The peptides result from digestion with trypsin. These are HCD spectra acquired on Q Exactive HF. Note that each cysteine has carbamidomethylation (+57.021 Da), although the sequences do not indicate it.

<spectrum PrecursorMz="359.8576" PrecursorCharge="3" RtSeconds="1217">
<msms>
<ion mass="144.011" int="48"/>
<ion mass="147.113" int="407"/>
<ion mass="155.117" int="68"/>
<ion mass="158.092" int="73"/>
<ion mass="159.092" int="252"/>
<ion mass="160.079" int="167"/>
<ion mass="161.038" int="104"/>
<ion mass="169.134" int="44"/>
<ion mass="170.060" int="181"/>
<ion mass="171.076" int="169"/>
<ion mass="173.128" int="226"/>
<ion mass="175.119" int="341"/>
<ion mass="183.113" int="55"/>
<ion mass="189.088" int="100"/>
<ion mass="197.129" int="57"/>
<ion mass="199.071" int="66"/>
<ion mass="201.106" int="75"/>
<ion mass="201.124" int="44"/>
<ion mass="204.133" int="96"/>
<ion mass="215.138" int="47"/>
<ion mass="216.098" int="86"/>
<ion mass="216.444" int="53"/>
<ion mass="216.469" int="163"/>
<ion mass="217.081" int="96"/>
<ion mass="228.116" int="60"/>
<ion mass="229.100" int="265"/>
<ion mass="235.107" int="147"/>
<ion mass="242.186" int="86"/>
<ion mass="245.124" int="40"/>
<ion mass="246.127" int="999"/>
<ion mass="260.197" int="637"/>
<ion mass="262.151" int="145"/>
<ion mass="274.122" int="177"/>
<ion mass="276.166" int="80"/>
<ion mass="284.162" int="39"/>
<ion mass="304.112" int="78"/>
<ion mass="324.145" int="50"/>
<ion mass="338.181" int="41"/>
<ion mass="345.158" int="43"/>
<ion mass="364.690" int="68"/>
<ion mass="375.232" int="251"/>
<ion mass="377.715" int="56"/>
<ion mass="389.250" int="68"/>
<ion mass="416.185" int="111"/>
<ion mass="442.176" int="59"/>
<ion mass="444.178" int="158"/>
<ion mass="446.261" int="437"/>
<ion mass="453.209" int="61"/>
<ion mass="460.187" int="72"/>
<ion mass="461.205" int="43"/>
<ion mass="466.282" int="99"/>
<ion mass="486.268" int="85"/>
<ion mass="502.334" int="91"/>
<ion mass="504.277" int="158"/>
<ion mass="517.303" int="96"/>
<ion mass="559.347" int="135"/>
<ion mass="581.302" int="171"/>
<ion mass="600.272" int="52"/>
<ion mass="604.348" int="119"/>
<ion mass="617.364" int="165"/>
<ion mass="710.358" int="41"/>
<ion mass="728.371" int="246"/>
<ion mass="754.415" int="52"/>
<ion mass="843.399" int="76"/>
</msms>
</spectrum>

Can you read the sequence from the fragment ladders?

Precursor neutral mass is 1076.551 Da (m/z 359.8576, charge state 3+).

With water plus a proton (19.018) as the starting point, the y ladder from the C-terminus reads:
y1 175.119: +156.101 = R
y2 262.151: +87.032 = S
y3 375.232: +113.081 = L/I
y4 504.277: +129.045 = E
y5 617.364: +113.087 = L/I
y6 754.415: +137.051 = H
Delta (MH+ - last y): 323.14 = a gap (could be H + W, in either order)

From a start of one proton (1.007), the b ions read from the N-terminal end:
b2 324.145: +323.138 = a gap (could be H + W, in either order)
b3 461.205: +137.060 = H

Partial sequence: <gap 323.138>HLELSR. Leu and Ile weigh the same, so both are written L.

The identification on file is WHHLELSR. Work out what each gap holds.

WH accounts for the 323.138 gap (calc. 323.138).
Total: 1076.552 Da calculated, 1076.551 Da from the precursor.

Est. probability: 99%
Fragment matches: y1-17 158.09, Imm-W 159.09, y1 175.12, y2-17 245.12, y2 262.15, b2 324.15, y3 375.23, y6^2 377.72, b3 461.21, y4-18 486.27, y4 504.28, y5 617.36, y6 754.42